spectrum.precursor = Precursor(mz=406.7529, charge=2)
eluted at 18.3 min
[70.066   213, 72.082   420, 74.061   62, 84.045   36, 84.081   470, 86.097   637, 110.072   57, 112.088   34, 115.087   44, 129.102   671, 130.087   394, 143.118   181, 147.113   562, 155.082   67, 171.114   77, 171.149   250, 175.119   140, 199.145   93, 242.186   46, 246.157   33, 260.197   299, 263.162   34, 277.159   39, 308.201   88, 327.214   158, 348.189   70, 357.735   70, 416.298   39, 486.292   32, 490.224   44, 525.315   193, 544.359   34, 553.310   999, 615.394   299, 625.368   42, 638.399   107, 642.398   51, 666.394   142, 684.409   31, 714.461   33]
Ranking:
* AVRPEIK: 0.90
Modifications: none | Formula: C36H65N11O10 | Theoretical neutral mass: 811.4916 Da | Error: -0.4 ppm | Share of listed intensity explained: 80% | Bonds covered: 4 of 6 | Order not fixed by the main ion series: A1-V2, P4-E5
Fragment ions:
- 553.310: b5
- 129.102: y1-H2O
- 86.097: imm(L/I)
- 147.113: y1
- 84.081: imm(K-NH3)
- 72.082: imm(V)
- 130.087: y1-NH3
- 260.197: y2
- 70.066: imm(P)
- 525.315: a5
- 143.118: a2
- 327.214: b3
- 666.394: b6
- 638.399: a6
- 171.114: b2
- 642.398: y5
- 242.186: y2-H2O
- 625.368: y5-NH3
- 277.159: b5 2+
- 84.045: imm(E-H2O)
- 112.088: imm(R-NH3)
- 486.292: y4

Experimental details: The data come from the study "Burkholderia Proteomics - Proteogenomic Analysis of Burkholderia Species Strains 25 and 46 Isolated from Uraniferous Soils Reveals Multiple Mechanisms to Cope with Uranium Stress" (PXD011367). Derived from Burkholderia sp. H5.7(2011). Two Burkholderia strains isolated from uranium-contaminated soil were grown in microcosms with or without uranyl nitrate to study how they cope with uranium stress. Cell proteomes from treated and untreated cultures at day 1, the time of maximum uranium depletion, were compared by label-free shotgun proteomics alongside genome sequencing. Sample details: strain: SRS-46; genome: SAMN08567954; material: cells; treatment: untreated (no uranium); dose: 0 µM uranium; time: 1 day; medium: 4 M medium with 0.04% yeast extract. Peptides were produced with trypsin as the protease. Acquisition instrument: Q Exactive.